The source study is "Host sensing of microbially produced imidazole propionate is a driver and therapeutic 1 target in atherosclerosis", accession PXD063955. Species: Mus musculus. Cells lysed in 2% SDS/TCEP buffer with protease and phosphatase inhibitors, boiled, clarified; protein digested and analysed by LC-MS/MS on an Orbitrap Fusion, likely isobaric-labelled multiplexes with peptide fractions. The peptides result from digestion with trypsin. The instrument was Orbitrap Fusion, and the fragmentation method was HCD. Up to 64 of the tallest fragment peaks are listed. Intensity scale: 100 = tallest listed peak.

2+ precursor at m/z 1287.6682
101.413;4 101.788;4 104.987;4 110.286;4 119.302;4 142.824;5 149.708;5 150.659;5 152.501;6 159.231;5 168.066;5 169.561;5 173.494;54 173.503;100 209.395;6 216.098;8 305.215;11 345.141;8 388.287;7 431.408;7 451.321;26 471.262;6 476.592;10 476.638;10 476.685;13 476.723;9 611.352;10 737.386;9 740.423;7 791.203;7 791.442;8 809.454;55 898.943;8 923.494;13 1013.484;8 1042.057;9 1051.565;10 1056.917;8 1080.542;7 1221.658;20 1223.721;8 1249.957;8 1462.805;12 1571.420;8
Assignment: TNELGDGGVGLVLQGLQNPTC[Carbamidomethyl]K[TMTpro] (0.90)
Modified residues: carbamidomethylation on C21 and a TMTpro tag on K22 | Formula: C103[13C]7H185N29[15N]2O37S | Theoretical neutral mass: 2573.3444 Da | Mass error: -8.8 ppm | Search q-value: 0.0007 | Protein's organism: Mus musculus | Order taken from the database: T1-N2, L4-L11, L13-Q14, G15-L16, P19-T20
Annotated peaks:
mz,ion
216.098,b2
305.215,intact tag
345.141,b3
451.321,y1
611.352,y2
791.442,y4-H2O
809.454,y4
923.494,y5
1013.484,b11
1051.565,y6
1221.658,y8
1462.805,y10